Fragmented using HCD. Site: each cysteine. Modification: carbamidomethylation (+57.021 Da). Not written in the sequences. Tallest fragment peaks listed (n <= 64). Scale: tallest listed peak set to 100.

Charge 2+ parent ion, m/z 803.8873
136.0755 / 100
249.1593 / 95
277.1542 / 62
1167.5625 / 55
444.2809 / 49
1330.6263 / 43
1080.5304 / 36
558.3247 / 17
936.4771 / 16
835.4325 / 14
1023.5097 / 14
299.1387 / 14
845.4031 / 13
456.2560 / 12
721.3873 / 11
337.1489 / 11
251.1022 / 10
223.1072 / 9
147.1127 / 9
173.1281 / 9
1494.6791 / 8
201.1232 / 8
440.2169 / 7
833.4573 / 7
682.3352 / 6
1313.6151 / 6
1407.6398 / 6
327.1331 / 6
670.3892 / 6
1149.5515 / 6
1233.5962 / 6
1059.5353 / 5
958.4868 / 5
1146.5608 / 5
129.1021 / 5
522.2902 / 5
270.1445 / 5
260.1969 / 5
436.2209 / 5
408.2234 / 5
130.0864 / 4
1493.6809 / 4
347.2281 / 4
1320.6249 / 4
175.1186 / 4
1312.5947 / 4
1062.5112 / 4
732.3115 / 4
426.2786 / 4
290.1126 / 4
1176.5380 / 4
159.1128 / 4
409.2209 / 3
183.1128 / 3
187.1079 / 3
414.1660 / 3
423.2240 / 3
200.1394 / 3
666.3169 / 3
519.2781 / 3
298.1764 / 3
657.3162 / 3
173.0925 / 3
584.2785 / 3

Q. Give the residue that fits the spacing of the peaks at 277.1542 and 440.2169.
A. Spacing 163.0627 -> tyrosine (Y), residue mass 163.0633.

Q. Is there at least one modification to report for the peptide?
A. No.

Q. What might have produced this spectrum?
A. IYYSGSTNYNPSLK
Match confidence: high
Not ruled out: n/a

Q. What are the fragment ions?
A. 129.1021 = y1-H2O | 130.0864 = y1-NH3 | 136.0755 = Imm-Y | 147.1127 = y1 | 173.1281 = internal SL-CO | 183.1128 = internal SL-H2O | 201.1232 = internal SL | 223.1072 = internal YS-CO | 249.1593 = a2 | 251.1022 = internal YS | 260.1969 = y2 | 277.1542 = b2 | 298.1764 = internal PSL | 299.1387 = internal YY-CO | 327.1331 = internal YY | 347.2281 = y3 | 414.1660 = internal YYS | 440.2169 = b3 | 444.2809 = y4 | 558.3247 = y5 | 721.3873 = y6 | 835.4325 = y7 | 936.4771 = y8 | 1023.5097 = y9 | 1062.5112 = y10-H2O | 1080.5304 = y10 | 1149.5515 = y11-H2O | 1167.5625 = y11 | 1330.6263 = y12 | 1493.6809 = y13

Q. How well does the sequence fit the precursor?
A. A theoretical m/z of 803.8910 puts the error at -4.6 ppm.

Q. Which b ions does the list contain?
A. b2 and b3.

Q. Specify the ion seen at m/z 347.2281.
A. m/z 347.2281 is due to y3, that is, the last 3 residues (SLK), charge 1+.

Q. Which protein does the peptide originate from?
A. Immunoglobulin heavy variable 4-59 (IGHV4-59, P01825), residues 70 to 83 (other genes whose proteins hold it: 1).